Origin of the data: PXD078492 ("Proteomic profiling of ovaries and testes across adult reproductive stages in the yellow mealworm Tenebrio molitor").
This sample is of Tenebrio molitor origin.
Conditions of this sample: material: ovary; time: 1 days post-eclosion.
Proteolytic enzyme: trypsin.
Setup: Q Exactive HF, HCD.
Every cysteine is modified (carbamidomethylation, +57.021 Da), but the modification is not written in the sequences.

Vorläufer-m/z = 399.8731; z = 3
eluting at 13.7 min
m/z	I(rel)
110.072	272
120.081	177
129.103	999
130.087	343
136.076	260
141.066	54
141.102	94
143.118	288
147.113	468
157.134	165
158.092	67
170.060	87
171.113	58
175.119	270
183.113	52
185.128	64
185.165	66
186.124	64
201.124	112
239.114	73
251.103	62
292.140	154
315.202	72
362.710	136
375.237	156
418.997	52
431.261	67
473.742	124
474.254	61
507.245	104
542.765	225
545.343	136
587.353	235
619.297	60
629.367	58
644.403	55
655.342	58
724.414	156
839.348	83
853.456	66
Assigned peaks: 110.072 immonium H | 129.103 y1-H2O | 130.087 y1-NH3 | 147.113 y1 | 157.134 a2 | 185.128 b2 | 362.710 y8++ | 431.261 y5 | 507.245 y10++ | 542.765 y11++ | 587.353 y7 | 724.414 y8 | 853.456 y9
Top candidate: LACEHGVAGGVK - high
Chemical formula: C50H84N16O16S; Theoretical neutral mass: 1196.5972 Da; Precursor error: +0.2 ppm; Intensity explained: 54%; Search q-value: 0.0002; From protein: Apolipophorin (GEV33_014302, A0A8J6LD42); Position in protein: 2996-3007; Taxon: Tenebrio molitor; Observed mass: 1196.597 Da